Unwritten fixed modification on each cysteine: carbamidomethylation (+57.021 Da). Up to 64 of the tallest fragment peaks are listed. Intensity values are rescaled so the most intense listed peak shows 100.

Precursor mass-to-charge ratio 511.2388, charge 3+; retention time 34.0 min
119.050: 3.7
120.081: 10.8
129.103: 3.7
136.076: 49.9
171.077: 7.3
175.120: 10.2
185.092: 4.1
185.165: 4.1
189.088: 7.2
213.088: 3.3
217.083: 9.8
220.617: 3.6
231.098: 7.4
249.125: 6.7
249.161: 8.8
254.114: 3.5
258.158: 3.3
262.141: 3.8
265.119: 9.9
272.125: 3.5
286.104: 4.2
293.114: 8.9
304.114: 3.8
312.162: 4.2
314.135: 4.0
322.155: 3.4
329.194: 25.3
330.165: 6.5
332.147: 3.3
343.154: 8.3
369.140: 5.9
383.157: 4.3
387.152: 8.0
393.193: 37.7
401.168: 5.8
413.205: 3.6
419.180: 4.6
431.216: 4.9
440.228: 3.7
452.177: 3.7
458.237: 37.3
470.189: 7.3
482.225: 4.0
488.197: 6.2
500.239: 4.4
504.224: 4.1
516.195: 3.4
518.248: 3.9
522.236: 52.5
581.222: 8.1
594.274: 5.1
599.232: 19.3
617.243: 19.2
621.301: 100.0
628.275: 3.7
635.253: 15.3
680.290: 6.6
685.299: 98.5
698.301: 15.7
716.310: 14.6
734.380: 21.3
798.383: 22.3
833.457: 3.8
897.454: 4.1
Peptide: TDSTTEVIYEAM[+15.9949]R
Confidence in the match: 99%
Chemical formula: C63H102N16O26S | Theoretical neutral mass: 1530.6872 Da | Matched intensity: 78% | Source protein: DCC-interacting protein 13-beta (APPL2, Q8NEU8) | Residues: 506-518
Peak identities: 136.076 -> Y immonium, 175.120 -> y1, 189.088 -> a2, 213.088 -> int TE-H2O, 217.083 -> b2, 231.098 -> int TE, 258.158 -> y2-CH4SO, 265.119 -> int YE-CO, 286.104 -> b3-H2O, 293.114 -> int YE, 304.114 -> b3, 314.135 -> int TTE-H2O, 322.155 -> y2, 329.194 -> y3-CH4SO, 330.165 -> int TEV, 332.147 -> int TTE, 343.154 -> y5++, 387.152 -> b4-H2O, 393.193 -> y3, 419.180 -> int STTE, 431.216 -> int TTEV, 440.228 -> y7-H2O++, 458.237 -> y4-CH4SO, 488.197 -> b5-H2O, 504.224 -> y4-H2O, 522.236 -> y4, 617.243 -> b6-H2O, 621.301 -> y5-CH4SO, 635.253 -> b6, 685.299 -> y5, 716.310 -> b7-H2O, 734.380 -> y6-CH4SO, 798.383 -> y6, 833.457 -> y7-CH4SO, 897.454 -> y7

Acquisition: The sample was obtained from Homo sapiens. Peptides were produced with trypsin as the protease. The spectra were recorded with HCD fragmentation.